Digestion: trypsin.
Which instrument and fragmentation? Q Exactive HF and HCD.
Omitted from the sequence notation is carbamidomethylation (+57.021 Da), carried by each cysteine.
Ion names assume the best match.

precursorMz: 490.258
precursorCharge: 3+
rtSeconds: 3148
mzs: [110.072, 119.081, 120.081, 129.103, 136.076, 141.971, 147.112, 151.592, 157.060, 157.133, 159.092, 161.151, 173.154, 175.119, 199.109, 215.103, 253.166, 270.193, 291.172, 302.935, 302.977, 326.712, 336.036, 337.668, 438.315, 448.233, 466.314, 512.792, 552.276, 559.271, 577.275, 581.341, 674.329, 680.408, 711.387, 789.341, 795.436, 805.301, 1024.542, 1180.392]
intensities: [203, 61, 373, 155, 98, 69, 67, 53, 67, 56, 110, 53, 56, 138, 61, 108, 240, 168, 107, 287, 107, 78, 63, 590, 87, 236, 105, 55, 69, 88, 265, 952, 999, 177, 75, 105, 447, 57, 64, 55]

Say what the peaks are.
y1+ 175.119, y3+ 448.233, y4+ 577.275, y5+ 674.329, y5++ 337.668, b2+ 270.193, b4+ 466.314, b5+ 581.341, b5++ 291.172, b6+ 680.408, b7+ 795.436, y4-H2O+ 559.271, b2-NH3+ 253.166, a4+ 438.315, internal VD 215.103

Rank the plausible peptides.
LRPVDVDPECLR (99%)

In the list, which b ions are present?
b2, b4, b5, b6 and b7.

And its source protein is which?
Histone acetyltransferase KAT6A (KAT6A, Q92794), residues 764 to 775.

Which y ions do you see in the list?
y1, y3, y4 and y5.